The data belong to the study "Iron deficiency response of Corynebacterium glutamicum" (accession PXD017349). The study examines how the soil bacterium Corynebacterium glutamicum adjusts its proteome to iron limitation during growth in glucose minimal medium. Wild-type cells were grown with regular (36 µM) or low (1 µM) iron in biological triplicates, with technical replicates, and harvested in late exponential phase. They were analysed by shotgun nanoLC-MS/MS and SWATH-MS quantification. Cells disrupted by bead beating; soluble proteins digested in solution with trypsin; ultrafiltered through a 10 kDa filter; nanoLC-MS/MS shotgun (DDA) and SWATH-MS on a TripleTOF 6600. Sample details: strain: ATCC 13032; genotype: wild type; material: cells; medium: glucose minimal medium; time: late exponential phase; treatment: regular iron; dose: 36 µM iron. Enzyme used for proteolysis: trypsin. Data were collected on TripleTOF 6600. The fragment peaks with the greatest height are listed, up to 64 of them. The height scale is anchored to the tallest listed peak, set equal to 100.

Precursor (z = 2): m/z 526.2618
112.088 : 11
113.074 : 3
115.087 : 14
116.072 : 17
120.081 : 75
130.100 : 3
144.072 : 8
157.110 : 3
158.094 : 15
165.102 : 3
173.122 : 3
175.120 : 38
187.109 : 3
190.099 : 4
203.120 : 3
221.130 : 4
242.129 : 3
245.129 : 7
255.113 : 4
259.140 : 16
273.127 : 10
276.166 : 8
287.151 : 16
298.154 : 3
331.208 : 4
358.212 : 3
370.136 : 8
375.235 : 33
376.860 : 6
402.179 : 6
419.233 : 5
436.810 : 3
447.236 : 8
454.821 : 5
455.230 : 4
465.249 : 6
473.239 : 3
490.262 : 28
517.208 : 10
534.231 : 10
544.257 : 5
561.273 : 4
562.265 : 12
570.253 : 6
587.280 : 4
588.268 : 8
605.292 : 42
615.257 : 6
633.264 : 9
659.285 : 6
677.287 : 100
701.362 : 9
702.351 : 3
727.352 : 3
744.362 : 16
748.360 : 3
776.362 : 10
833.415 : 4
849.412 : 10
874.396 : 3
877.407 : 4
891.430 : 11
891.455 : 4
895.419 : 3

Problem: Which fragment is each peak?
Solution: 175.120 -> y1; 276.166 -> y2; 375.235 -> y3; 490.262 -> y4; 605.292 -> y5; 447.236 -> b3; 562.265 -> b4; 677.287 -> b5; 776.362 -> b6; 877.407 -> b7; 157.110 -> y1-18; 158.094 -> y1-17; 259.140 -> y2-17; 358.212 -> y3-17; 473.239 -> y4-17; 587.280 -> y5-18; 588.268 -> y5-17; 744.362 -> y6-17; 891.430 -> y7-17; 273.127 -> b2-18; 544.257 -> b4-18; 659.285 -> b5-18; 116.072 -> a1; 419.233 -> a3; 748.360 -> a6; 849.412 -> a7; 534.231 -> internal FRDD; 112.088 -> R-17 immonium; 120.081 -> F immonium

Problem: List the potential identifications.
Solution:
1. (+42.01)-TFRDDVTR [near certain]